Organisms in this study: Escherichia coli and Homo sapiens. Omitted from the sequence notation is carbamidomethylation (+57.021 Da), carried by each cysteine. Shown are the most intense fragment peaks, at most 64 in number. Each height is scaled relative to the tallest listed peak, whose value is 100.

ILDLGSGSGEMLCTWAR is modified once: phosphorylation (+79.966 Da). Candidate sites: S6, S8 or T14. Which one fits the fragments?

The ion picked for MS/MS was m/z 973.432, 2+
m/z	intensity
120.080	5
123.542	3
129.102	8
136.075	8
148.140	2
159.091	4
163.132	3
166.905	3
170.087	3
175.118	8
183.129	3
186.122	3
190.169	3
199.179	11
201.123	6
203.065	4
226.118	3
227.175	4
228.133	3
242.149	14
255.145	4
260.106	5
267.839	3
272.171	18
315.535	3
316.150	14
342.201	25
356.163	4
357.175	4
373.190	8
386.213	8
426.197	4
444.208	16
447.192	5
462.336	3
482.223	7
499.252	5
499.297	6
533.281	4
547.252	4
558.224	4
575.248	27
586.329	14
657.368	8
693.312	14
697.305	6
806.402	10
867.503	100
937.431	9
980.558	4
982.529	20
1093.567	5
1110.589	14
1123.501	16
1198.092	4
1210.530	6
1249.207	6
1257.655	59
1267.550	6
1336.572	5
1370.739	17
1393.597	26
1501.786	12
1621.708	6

y10 at 1210.530 and y11 at 1267.550: consistent with S6, not with S8. Evidence: y5 at 693.312, y6 at 806.402 and y9 at 1123.501. Fits S6. Does not fit T14. The site turns out to be S6: ILDLGS(+79.97)GSGEMLCTWAR.

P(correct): 0.99
Peaks accounted for: 175.118 [y1]; 533.281 [y4]; 693.312 [y5]; 806.402 [y6]; 937.431 [y7]; 1123.501 [y9]; 1210.530 [y10]; 1267.550 [y11]; 227.175 [b2]; 342.201 [b3]; 1336.572 [y12-H3PO4]; 1393.597 [y13-H3PO4]; 697.305 [y13-H3PO4²⁺]; 1621.708 [y15-H3PO4]; 199.179 [a2]; 159.091 [immonium W]